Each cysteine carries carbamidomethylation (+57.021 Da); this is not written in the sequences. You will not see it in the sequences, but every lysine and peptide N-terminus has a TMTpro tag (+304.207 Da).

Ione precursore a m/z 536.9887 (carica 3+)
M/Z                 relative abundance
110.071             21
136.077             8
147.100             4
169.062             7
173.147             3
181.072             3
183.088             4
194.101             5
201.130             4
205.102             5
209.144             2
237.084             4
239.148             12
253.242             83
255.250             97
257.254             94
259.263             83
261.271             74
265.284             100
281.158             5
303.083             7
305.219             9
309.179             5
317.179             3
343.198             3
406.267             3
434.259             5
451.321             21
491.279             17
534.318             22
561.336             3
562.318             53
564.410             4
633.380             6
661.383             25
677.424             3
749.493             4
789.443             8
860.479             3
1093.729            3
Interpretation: EGAVQAGQLK
Certainty: 0.99
Other candidates: -
Mods: only the fixed ones; Monoisotopic mass: 1607.9492 Da; Precursor mass error: -3.1 ppm; Explained intensity: 20%; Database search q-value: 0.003; Precursor neutral mass: 1607.944 Da
Peak assignments:
- y1 +K, 451.32
- y2 +L, 564.41
- y4 +GQ, 749.49
- b1 +E, 434.26
- b2 +G, 491.28
- b3 +A, 562.32
- b4 +V, 661.38
- b5 +Q, 789.44
- b6 +A, 860.48
- a1, 406.27
- a3, 534.32

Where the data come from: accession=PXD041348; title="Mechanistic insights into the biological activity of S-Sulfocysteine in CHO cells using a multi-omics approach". Sample: Cricetulus griseus. The sample: run type: fraction series; strain: CHO-K1 GS; material: cells; extract: tryptic peptides, high pH reversed-phase fraction; fraction: fraction 2. Proteins were cut into peptides with trypsin. Instrument = timsTOF Pro.